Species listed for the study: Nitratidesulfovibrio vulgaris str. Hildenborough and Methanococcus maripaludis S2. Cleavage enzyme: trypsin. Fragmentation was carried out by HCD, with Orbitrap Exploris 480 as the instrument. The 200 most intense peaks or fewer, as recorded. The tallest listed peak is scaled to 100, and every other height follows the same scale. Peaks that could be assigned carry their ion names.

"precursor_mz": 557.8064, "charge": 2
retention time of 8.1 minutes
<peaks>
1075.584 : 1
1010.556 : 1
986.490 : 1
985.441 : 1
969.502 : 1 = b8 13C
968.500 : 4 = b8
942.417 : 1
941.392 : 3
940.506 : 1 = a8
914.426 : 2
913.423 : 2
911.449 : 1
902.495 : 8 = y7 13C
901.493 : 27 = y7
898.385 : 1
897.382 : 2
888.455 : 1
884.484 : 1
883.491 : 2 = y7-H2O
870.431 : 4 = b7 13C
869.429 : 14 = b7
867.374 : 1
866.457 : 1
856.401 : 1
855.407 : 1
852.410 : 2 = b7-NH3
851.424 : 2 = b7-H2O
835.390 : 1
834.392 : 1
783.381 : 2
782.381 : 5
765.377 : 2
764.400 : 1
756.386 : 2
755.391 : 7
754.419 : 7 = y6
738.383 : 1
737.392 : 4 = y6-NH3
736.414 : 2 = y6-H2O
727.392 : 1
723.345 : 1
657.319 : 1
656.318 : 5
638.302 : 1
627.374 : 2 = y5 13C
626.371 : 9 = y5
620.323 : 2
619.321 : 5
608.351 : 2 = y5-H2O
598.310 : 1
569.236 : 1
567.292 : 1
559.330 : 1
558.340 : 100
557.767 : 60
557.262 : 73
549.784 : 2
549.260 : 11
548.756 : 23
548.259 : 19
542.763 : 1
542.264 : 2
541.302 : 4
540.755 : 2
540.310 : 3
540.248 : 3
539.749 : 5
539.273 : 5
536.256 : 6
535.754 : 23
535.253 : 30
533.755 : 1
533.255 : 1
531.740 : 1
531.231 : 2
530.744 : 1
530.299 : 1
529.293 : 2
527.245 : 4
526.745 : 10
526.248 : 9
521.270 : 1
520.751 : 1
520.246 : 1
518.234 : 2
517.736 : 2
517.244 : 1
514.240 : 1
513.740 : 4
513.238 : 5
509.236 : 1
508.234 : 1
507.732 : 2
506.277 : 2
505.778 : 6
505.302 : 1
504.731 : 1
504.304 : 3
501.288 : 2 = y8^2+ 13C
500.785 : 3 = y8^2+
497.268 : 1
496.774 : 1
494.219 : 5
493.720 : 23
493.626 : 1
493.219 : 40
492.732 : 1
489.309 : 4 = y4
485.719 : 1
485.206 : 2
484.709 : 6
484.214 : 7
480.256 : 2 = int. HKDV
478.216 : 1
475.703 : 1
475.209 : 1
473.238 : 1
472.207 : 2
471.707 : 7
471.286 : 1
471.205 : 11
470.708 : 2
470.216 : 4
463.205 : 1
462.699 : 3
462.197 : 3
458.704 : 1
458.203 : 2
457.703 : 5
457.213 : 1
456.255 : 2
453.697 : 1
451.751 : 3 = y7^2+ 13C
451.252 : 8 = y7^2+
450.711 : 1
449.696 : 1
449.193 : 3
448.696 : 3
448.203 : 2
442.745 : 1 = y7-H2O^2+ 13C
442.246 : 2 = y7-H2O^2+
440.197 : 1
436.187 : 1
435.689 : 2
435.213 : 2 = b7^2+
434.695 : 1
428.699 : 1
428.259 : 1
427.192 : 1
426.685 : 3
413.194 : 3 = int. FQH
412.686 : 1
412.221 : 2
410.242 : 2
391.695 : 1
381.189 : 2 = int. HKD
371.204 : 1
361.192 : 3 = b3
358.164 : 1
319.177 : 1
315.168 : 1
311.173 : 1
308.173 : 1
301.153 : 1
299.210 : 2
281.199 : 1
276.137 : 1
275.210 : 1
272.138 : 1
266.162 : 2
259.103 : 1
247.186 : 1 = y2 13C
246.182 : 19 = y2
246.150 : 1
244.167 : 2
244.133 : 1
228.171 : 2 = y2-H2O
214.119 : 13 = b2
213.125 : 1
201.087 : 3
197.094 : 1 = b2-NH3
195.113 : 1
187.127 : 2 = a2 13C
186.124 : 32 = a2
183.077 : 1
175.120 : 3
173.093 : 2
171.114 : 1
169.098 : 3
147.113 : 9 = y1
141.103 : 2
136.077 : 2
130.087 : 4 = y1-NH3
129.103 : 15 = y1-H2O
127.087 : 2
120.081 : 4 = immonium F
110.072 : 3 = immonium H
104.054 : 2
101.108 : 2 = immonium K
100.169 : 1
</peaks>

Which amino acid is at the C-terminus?
Lysine (K)

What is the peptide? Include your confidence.
NVFQHKDVK, probability 99%

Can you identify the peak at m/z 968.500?
It is b8 at m/z 968.500: the first 8 residues (NVFQHKDV), charge 1+.

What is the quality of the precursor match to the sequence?
Referenced to the computed m/z of 557.8038, the error is +4.6 ppm.

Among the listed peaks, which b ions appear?
b2, b3, b7 and b8.